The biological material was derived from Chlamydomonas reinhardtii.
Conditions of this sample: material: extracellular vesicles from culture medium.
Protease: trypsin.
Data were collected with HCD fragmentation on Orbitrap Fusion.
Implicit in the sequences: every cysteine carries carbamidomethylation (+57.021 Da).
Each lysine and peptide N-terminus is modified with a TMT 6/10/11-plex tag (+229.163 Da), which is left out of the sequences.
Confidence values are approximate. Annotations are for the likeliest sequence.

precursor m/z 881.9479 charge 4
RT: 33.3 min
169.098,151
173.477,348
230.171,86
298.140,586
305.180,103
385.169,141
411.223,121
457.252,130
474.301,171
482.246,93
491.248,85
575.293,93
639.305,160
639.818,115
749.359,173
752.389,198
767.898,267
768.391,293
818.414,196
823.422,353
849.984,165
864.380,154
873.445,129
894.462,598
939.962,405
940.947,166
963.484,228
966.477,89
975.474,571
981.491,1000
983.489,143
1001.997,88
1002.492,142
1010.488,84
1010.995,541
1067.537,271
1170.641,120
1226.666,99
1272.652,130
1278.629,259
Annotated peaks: 169.098 int(PA), 230.171 whole tag, 298.140 int(PAE), 385.169 int(SPAE), 411.223 int(PAEI), 474.301 y4, 639.305 b3, 749.359 y6, 752.389 b4, 767.898 y11++, 818.414 y12++, 823.422 b5, 864.380 y7, 873.445 y14-H2O++, 894.462 b6, 939.962 y15++, 963.484 b7-H2O, 966.477 y16-H2O++, 975.474 y16++, 981.491 b7, 1001.997 y17-H2O++, 1002.492 y17-NH3++, 1010.995 y17++, 1067.537 y18++, 1272.652 y22++, 1278.629 b10
Sequences that fit:
#1 MYDLAASPAEILAADGATPTKDN[+0.9840]CDSVIR: 98%
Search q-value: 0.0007; Observed mass: 3523.762 Da